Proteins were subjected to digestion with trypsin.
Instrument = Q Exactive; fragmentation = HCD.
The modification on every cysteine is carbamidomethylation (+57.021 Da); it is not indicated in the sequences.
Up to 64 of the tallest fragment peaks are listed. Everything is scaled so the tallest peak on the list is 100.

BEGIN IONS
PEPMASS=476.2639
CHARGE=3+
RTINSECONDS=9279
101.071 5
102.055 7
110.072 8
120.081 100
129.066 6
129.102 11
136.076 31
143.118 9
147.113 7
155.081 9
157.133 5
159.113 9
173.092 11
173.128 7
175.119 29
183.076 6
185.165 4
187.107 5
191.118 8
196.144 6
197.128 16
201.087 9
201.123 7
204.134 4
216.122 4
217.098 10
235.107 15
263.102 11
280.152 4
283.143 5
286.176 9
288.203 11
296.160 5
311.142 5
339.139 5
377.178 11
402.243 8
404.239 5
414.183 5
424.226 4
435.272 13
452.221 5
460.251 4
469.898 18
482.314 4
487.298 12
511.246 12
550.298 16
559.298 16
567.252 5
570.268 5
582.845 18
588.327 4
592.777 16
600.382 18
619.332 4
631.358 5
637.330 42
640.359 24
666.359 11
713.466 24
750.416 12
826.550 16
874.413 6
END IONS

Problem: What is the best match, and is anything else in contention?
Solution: FDGSGHLLLAQLR (99%)

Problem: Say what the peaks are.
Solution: immonium F 120.08; y1 175.12; y12++ 640.36; y6 713.47; y5 600.38; y11++ 582.85; y7 826.55; a2 235.11; y4 487.30; y2 288.20; b2 263.10; immonium H 110.07; y12-H2O++ 631.36; immonium Q 101.07; internal GSGH 339.14

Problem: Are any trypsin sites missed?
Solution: There are none.